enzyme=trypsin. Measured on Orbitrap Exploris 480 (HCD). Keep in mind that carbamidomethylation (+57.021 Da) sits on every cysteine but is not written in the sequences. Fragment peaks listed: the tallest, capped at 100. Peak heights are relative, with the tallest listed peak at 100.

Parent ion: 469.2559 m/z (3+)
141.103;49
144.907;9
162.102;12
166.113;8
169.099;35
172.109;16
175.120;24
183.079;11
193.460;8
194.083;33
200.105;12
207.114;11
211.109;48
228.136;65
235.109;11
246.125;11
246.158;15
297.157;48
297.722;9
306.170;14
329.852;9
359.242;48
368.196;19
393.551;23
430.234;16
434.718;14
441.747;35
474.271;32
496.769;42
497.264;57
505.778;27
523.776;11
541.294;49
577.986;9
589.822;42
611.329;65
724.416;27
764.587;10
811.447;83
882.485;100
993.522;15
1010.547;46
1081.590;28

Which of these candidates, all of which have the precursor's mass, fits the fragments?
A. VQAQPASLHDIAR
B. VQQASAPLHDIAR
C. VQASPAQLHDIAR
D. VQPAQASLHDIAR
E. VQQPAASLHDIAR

Choose D, VQPAQASLHDIAR. Matched b and y ion counts: 12 for A, 9 for B, 9 for C, 16 for D and 12 for E.

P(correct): 99%
Fragment ions: internal PA-CO (141.103); internal PA (169.099); internal AQ-CO (172.109); y1 (175.120); internal AQ (200.105); b2-NH3 (211.109); b2 (228.136); y2 (246.158); internal QPA (297.157); y5 2+ (306.170); y3 (359.242); internal PAQA (368.196); y11 3+ (393.551); y8 2+ (441.747); y4 (474.271); y9-H2O 2+ (496.769); y9-NH3 2+ (497.264); y9 2+ (505.778); y10 2+ (541.294); y11 2+ (589.822); y5 (611.329); y6 (724.416); y7 (811.447); y8 (882.485); y9-NH3 (993.522); y9 (1010.547); y10 (1081.590)